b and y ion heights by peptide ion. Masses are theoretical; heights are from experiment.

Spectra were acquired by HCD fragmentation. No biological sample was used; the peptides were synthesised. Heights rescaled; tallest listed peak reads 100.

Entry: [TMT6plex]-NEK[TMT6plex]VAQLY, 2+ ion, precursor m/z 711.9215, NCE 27
182.081 <2> y1,
295.165 <3> y2,
344.213 <4> b1,
423.224 <1> y3,
465.295 <14> b4 2+,
473.256 <7> b2,
500.813 <23> b5 2+,
564.843 <100> b6 2+,
621.385 <69> b7 2+,
830.514 <3> b3,
929.582 <4> b4,
950.587 <5> y6,
1000.619 <7> b5,
1079.630 <3> y7,
1128.678 <4> b6

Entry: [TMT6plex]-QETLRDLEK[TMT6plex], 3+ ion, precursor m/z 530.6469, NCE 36
253.163 <12> y2 2+,
358.229 <31> b1,
376.276 <88> y1,
429.256 <38> b5 2+,
445.269 <6> y5 2+,
486.769 <88> b6 2+,
487.271 <94> b2,
501.811 <12> y6 2+,
505.318 <100> y2,
543.311 <12> b7 2+,
552.335 <69> y7 2+,
588.319 <75> b3,
607.833 <38> b8 2+,
618.402 <69> y3,
701.403 <38> b4,
733.429 <75> y4

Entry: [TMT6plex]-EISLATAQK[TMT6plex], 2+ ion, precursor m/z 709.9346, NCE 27
359.213 <100> b1,
376.276 <62> y1,
472.297 <79> b2,
504.334 <47> y2,
559.329 <43> b3,
575.371 <42> y3,
672.413 <57> b4,
676.419 <75> y4,
743.450 <64> b5,
747.456 <74> y5,
844.498 <26> b6,
860.540 <22> y6,
915.535 <18> b7,
947.572 <51> y7,
1043.593 <21> b8,
1060.656 <39> y8

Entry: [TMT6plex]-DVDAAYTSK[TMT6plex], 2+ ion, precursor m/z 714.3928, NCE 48
345.197 <100> b1,
376.276 <18> y1,
444.266 <14> b2,
463.308 <18> y2,
559.292 <91> b3,
564.355 <11> y3,
630.330 <34> b4,
701.367 <22> b5,
727.419 <5> y4,
798.456 <3> y5,
864.430 <4> b6,
869.493 <3> y6

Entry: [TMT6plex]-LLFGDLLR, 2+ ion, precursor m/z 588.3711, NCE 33
175.119 <55> y1,
288.203 <2> y2,
343.254 <31> b1,
401.287 <68> y3,
456.338 <20> b2,
573.336 <7> y5,
603.407 <9> b3,
660.428 <3> b4,
720.404 <15> y6,
775.455 <100> b5,
833.488 <30> y7,
888.539 <47> b6,
1001.623 <19> b7

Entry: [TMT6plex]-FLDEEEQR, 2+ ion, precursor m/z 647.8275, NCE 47
175.119 <36> y1,
303.178 <100> y2,
377.239 <14> b1,
432.220 <89> y3,
490.323 <43> b2,
561.263 <3> y4,
605.350 <40> b3,
690.305 <13> y5,
734.392 <14> b4,
805.332 <4> y6,
863.435 <29> b5,
918.416 <3> y7,
992.477 <5> b6,
1120.536 <4> b7

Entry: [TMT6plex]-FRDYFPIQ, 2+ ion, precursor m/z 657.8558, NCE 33
147.076 <38> y1,
260.160 <4> y2,
357.213 <29> y3,
377.239 <3> b1,
406.219 <4> b4 2+,
479.753 <34> b5 2+,
504.282 <4> y4,
528.279 <100> b6 2+,
533.340 <2> b2,
584.821 <55> b7 2+,
648.367 <19> b3,
811.430 <5> b4,
958.498 <26> b5,
1168.635 <11> b7

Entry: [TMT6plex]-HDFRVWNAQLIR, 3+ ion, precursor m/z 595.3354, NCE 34
175.119 <56> y1,
288.203 <4> y2,
367.229 <10> b1,
393.216 <6> b4 2+,
401.287 <4> y3,
482.256 <69> b2,
529.346 <4> y4,
535.790 <2> b6 2+,
578.341 <4> y9 2+,
592.812 <13> b7 2+,
600.383 <12> y5,
628.330 <13> b8 2+,
629.324 <4> b3,
651.875 <100> y10 2+,
692.360 <30> b9 2+,
709.389 <6> y11 2+,
714.426 <18> y6,
748.902 <10> b10 2+,
805.444 <9> b11 2+,
900.505 <20> y7,
999.573 <16> y8

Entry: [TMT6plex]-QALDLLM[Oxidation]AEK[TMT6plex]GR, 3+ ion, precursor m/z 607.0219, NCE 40
175.119 <15> y1,
232.140 <6> y2,
295.203 <21> y3 2+,
358.229 <33> b1,
359.724 <4> y4 2+,
395.243 <14> y5 2+,
429.266 <27> b2,
525.302 <1> y7 2+,
542.350 <14> b3,
581.844 <4> y8 2+,
589.398 <6> y3,
657.377 <100> b4,
718.441 <3> y4,
731.418 <2> y11 2+,
770.461 <38> b5,
789.478 <8> y5,
822.973 <2> b11 2+,
883.545 <11> b6

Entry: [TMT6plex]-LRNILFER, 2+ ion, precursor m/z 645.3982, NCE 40
175.119 <100> y1,
304.162 <6> y2,
343.254 <11> b1,
363.745 <7> b4 2+,
420.287 <14> b5 2+,
451.230 <6> y3,
474.275 <2> y7 2+,
493.821 <11> b6 2+,
499.355 <8> b2,
558.342 <13> b7 2+,
564.314 <7> y4,
613.398 <6> b3,
677.398 <7> y5,
726.482 <6> b4,
791.441 <15> y6,
839.566 <9> b5,
947.542 <1> y7,
986.635 <7> b6

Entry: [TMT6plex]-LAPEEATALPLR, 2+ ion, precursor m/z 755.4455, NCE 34
175.119 <32> y1,
343.254 <92> b1,
385.256 <18> y3,
414.291 <100> b2,
498.340 <4> y4,
511.344 <1> b3,
548.803 <2> y10 2+,
569.377 <3> y5,
584.322 <1> y11 2+,
640.387 <7> b4,
670.425 <3> y6,
741.462 <13> y7,
769.429 <9> b5,
840.466 <4> b6,
870.504 <6> y8,
941.514 <3> b7,
999.547 <2> y9,
1012.551 <9> b8,
1096.600 <33> y10,
1125.635 <9> b9,
1167.637 <16> y11,
1335.772 <1> b11

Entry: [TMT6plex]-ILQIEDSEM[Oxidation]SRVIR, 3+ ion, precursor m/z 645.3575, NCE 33
175.119 <89> y1,
272.190 <13> y4 2+,
288.203 <9> y2,
315.706 <13> y5 2+,
343.254 <44> b1,
387.271 <11> y3,
389.224 <17> y6 2+,
456.338 <37> b2,
497.261 <100> y8 2+,
554.774 <17> y9 2+,
584.397 <79> b3,
675.838 <4> y11 2+,
697.481 <29> b4,
739.867 <3> y12 2+,
774.400 <9> b11 2+,
796.409 <16> y13 2+,
823.935 <11> b12 2+,
826.524 <19> b5,
880.477 <16> b13 2+,
941.551 <53> b6,
1157.625 <7> b8